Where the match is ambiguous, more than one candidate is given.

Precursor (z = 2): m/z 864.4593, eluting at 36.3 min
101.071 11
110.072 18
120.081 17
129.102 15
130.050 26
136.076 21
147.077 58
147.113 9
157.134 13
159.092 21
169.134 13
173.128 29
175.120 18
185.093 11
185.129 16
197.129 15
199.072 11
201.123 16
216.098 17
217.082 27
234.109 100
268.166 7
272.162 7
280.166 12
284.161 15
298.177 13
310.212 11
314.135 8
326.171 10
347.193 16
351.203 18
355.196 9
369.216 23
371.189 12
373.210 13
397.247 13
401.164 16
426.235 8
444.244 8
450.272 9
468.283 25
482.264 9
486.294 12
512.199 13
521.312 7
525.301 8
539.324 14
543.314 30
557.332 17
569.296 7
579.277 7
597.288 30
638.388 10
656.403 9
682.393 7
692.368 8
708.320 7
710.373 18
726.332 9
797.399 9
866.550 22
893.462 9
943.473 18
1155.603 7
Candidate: AITTVAVEPTDSPVISQ, probability 0.99
Modified residues: none
Calculated mass: 1726.8989 Da
Mass error: +3.0 ppm
Intensity explained: 65%
Bond coverage: 9 of 16
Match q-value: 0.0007
Peptide ends: one end was not made by the enzyme
Order not fixed by the main ion series: A1-I2, T3-V5, P9-S12, P13-V14
Annotation: 101.07 = Q immonium, 130.05 = y1-NH3, 147.08 = y1, 157.13 = a2, 169.13 = int(PV-CO), 173.13 = int(TV-CO), 185.09 = int(SP), 185.13 = b2, 197.13 = int(PV), 201.12 = int(TV), 216.10 = y2-H2O, 217.08 = y2-NH3, 234.11 = y2, 268.17 = b3-H2O, 272.16 = int(TVA), 284.16 = int(SPV), 310.21 = int(PVI), 314.14 = int(PTD), 326.17 = int(VEP), 347.19 = y3, 369.22 = b4-H2O, 373.21 = int(TTVA), 397.25 = int(SPVI), 401.16 = int(PTDS), 468.28 = b5-H2O, 486.29 = b5, 525.30 = y5-H2O, 539.32 = b6-H2O, 543.31 = y5, 557.33 = b6, 597.29 = int(PTDSPV), 638.39 = b7-H2O, 656.40 = b7, 943.47 = y9

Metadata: Proteins were cut into peptides with trypsin. Acquisition instrument: Q Exactive.